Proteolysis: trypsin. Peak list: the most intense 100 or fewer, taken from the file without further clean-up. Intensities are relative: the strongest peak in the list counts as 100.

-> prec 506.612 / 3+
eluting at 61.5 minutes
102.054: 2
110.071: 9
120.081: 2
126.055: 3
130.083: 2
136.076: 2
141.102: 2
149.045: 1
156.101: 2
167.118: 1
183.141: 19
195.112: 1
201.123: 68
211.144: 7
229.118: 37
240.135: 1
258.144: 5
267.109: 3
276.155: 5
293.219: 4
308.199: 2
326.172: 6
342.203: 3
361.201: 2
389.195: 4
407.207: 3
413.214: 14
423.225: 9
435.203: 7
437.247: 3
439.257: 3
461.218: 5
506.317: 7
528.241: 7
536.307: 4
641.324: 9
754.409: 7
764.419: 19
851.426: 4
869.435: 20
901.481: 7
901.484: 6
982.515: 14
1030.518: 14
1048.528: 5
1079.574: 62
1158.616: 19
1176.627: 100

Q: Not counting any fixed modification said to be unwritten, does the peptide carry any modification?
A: Modifications to report: none.

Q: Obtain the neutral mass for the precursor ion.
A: Take the m/z, subtract 1.00728, multiply what remains by 3, and you get 1516.814 Da.

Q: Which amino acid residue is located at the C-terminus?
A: Lysine [K].

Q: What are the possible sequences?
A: DLIPPLDILDHEK [confident]

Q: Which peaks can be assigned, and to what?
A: 276.16 y2, 413.21 y3, 528.24 y4, 641.32 y5, 754.41 y6, 869.44 y7, 982.52 y8, 1079.57 y9, 1176.63 y10, 229.12 b2, 342.20 b3, 439.26 b4, 536.31 b5, 764.42 b7, 258.14 y2-H2O, 851.43 y7-H2O, 1158.62 y10-H2O, 201.12 a2, 167.12 int PP-CO, 195.11 int PP, 211.14 int IP, 267.11 int HE, 308.20 int IPP, 326.17 int PLD, 423.23 int PPLD, 102.05 imm(E), 110.07 imm(H)

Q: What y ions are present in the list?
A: y2, y3, y4, y5, y6, y7, y8, y9 and y10.